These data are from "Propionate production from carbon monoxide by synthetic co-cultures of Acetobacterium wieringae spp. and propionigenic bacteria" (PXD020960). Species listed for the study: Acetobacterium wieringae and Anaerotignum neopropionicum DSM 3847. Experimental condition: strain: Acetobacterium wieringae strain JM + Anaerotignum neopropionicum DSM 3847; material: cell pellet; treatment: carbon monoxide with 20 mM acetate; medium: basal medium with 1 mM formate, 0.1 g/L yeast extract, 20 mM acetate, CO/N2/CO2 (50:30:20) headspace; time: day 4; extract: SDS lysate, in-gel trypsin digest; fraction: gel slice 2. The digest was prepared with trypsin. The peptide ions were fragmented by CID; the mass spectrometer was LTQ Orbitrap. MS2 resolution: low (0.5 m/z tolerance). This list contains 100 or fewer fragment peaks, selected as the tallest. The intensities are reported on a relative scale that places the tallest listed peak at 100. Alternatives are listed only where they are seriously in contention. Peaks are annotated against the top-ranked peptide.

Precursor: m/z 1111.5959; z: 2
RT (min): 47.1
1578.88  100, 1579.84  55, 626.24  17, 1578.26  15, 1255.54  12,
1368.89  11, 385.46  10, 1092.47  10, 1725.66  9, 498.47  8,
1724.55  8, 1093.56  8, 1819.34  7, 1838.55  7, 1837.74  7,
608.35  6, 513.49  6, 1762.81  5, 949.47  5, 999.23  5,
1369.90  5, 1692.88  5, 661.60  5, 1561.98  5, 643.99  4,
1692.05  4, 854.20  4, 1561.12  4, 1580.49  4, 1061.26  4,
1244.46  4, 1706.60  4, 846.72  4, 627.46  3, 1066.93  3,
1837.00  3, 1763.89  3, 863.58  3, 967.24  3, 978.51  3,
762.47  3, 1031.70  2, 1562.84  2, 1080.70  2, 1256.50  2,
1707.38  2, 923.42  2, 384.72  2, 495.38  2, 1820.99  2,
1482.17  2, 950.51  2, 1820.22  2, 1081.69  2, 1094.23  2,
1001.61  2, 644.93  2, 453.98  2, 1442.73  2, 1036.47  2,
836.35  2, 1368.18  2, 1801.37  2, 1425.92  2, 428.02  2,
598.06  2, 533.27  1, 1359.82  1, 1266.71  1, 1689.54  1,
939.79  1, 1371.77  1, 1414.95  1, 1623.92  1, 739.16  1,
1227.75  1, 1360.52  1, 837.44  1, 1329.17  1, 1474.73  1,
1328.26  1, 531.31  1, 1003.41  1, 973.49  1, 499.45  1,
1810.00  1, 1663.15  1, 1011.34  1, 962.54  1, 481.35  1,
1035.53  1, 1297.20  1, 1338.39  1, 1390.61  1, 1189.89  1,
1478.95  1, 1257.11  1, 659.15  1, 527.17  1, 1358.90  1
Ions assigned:
385.46: y3
498.47: y4
661.60: y5
762.47: y6
863.58: y7
978.51: y8
1092.47: y9
1255.54: y10
1368.89: y11
1578.88: y13
1692.05: y14
1762.81: y15
1061.26: y19++
1244.46: b12
1724.55: b16
1837.74: b17
626.24: b7-H2O
949.47: b10-H2O
499.45: y4 isotope
950.51: b10-H2O isotope
1093.56: y9 isotope
1256.50: y10 isotope
1369.90: y11 isotope
1579.84: y13 isotope
1692.88: y14 isotope
1725.66: b16 isotope
1763.89: y15 isotope
1838.55: b17 isotope
Top candidate: TDGSVALPILYNDTTYLPLR
Probability: 99%
Lower-ranked matches: -
Chemical formula: C101H160N24O32 | Error: +6.4 ppm | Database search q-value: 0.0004 | Taxon: Anaerotignum neopropionicum | Order not shown by the fragments: D2-V5, P8-I9, P18-R20